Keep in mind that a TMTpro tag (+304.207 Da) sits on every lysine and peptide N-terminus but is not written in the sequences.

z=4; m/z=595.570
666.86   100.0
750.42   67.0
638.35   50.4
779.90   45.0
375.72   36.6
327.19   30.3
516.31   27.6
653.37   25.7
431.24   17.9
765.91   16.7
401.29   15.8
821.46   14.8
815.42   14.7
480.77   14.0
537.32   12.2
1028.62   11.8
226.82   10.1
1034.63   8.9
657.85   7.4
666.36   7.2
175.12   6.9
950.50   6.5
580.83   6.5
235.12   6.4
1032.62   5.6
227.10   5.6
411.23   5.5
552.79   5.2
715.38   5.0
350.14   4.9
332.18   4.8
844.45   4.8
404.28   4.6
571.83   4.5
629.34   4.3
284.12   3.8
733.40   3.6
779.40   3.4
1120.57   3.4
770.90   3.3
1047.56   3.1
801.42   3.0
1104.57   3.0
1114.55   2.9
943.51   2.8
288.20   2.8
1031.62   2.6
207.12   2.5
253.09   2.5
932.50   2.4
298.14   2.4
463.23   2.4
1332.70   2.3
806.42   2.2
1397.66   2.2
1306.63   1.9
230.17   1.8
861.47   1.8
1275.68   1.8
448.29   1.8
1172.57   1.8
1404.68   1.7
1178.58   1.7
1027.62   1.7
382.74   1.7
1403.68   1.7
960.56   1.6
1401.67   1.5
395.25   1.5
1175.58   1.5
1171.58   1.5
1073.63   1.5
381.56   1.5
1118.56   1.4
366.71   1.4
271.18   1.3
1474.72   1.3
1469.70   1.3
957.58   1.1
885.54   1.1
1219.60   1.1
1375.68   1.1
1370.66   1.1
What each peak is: y1 (175.12), y2 (288.20), y3 (401.29), y4 (516.31), y5 (653.37), y5 2+ (327.19), y6 (750.42), y6 2+ (375.72), y7 (821.46), y7 2+ (411.23), y8 (950.50), y9 (1047.56), y10 (1104.57), y10 2+ (552.79), y11 (1219.60), y12 (1306.63), b1 (404.28), b5 (861.47), b5 2+ (431.24), b6 2+ (480.77), b7 (1073.63), b7 2+ (537.32), b8 2+ (580.83), b9 (1275.68), b9 2+ (638.35), b10 (1332.70), b10 2+ (666.86), b11 2+ (715.38), b12 2+ (779.90), b13 2+ (815.42), y2-NH3 (271.18), y6-NH3 (733.40), y6-H2O 2+ (366.71), b5-NH3 (844.45), b6-NH3 (943.51), b8-H2O 2+ (571.83), b9-H2O 2+ (629.34), b10-H2O 2+ (657.85), b12-H2O 2+ (770.90), b13-H2O 2+ (806.42), int(PH-CO) (207.12), int(PE) (227.10), int(PH) (235.12), int(HD) (253.09), int(GPE) (284.12), int(PEA) (298.14), int(PHD) (350.14), int(PHDI) (463.23)
Possible identities: {"VERGDVISDGPEAPHDILR": "99%"}
Modifications: only the fixed ones
Formula: C96[13C]7H168N28[15N]2O34
Monoisotopic mass: 2378.2515 Da
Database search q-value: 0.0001
Neutral mass: 2378.251 Da

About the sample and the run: Digestion of the proteins employed trypsin. Data acquired on Orbitrap Fusion Lumos.